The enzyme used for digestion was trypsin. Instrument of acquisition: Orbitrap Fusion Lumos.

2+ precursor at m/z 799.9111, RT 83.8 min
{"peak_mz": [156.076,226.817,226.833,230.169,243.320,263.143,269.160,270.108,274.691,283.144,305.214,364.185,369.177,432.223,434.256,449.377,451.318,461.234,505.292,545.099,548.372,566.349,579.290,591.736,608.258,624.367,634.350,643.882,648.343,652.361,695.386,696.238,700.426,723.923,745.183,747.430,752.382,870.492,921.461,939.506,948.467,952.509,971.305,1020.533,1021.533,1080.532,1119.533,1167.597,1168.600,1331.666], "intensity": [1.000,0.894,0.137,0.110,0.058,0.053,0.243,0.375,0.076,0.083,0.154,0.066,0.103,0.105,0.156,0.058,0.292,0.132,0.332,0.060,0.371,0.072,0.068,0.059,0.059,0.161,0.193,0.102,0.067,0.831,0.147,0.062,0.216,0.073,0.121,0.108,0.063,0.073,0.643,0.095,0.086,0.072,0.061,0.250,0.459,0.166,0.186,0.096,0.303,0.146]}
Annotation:
156.076: y1
269.160: y2
432.223: y3
579.290: y4
434.256: b1
505.292: b2
652.361: b3
921.461: b6
1020.533: b7
1167.597: b8
634.350: b3-H2O
624.367: a3
270.108: int(PGD)
369.177: int(PGDV)
305.214: whole tag
Assignment: [+304.2071]-EAFPGDVFYLH
Reliability: 99%
Next best: none in contention
Chemical formula: C71[13C]7H108N14[15N]2O20
Theoretical neutral mass: 1597.8101 Da
Error: -1.6 ppm
Matched intensity: 48%
Bond coverage: 8 of 10
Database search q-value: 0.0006